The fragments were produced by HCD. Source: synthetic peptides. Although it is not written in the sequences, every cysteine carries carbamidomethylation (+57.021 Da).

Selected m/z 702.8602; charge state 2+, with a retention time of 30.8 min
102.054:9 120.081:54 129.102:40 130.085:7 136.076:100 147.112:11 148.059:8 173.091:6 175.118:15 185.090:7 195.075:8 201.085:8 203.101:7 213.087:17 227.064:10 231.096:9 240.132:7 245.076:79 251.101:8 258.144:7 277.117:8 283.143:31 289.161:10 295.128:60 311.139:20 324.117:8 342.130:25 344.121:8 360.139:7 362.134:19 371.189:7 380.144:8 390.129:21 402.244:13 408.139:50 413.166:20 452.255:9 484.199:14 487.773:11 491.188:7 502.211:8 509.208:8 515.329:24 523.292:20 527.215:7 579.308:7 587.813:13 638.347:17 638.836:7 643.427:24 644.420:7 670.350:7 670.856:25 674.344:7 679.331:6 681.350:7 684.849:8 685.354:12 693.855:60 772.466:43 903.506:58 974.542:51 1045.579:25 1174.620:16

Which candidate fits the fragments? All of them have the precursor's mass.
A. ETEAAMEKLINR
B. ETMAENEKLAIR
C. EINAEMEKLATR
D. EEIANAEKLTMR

(A)
Matching the b and y ions to the spectrum gives 17 for A, 6 for B, 2 for C and 2 for D.

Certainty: confident, 99%
Annotation: a1 102.054; internal-EA-CO 173.091; y1 175.118; internal-EA 201.085; a2 203.101; b2-H2O 213.087; b2 231.096; internal-EK-H2O 240.132; internal-EK 258.144; y2 289.161; b3-H2O 342.130; b3 360.139; y3 402.244; b4-H2O 413.166; y7^2 452.255; b5-H2O 484.199; y8^2 487.773; b5 502.211; y4 515.329; y9^2 523.292; y10^2 587.813; y5 643.427; parent-H2O^2 693.855; y6 772.466; y7 903.506; y8 974.542; y9 1045.579; y10 1174.620